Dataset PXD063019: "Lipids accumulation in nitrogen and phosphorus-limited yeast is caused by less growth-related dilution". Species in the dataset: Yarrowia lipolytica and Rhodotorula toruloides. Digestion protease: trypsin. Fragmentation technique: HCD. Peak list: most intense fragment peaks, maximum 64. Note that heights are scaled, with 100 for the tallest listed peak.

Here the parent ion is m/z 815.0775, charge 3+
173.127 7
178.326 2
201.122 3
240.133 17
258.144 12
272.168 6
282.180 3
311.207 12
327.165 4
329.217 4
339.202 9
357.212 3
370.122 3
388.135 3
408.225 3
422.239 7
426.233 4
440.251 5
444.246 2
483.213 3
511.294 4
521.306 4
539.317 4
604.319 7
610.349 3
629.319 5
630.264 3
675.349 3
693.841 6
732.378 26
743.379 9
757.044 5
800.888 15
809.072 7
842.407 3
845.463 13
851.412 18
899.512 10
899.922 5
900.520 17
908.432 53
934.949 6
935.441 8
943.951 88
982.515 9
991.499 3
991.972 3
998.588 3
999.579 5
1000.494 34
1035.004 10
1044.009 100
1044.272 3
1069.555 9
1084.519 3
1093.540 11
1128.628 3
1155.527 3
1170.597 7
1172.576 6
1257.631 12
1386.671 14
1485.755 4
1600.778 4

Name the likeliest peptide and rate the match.
VGTVSLANTDVESTSHLGAGGAFPR - 99%

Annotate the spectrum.
272.168	y2 +PR
604.319	y6
675.349	y7 +A
732.378	y8 +G
845.463	y9 +L
982.515	y10 +H
1069.555	y11 +S
1170.597	y12 +T
1257.631	y13 +S
629.319	y13++
1386.671	y14 +E
693.841	y14++
1485.755	y15 +V
743.379	y15++
1600.778	y16 +D
800.888	y16++
851.412	y17++ +T
908.432	y18++ +N
943.951	y19++ +A
1000.494	y20++ +L
1044.009	y21++ +S
1093.540	y22++ +V
1172.576	y24++ +GT
258.144	b3 +VGT
357.212	b4 +V
444.246	b5 +S
842.407	y17-H2O++
899.922	y18-NH3++
934.949	y19-H2O++
935.441	y19-NH3++
991.972	y20-NH3++
1035.004	y21-H2O++
240.133	b3-H2O
339.202	b4-H2O
426.233	b5-H2O
539.317	b6-H2O
610.349	b7-H2O
329.217	a4
809.072	prec-H2O+++
173.127	internal TV-CO
201.122	internal TV
Likely also present: EEELEVPEGVTVAVK/2 at m/z 814.42, with b3 388.135, b5 630.264, y9 899.512, y10 998.588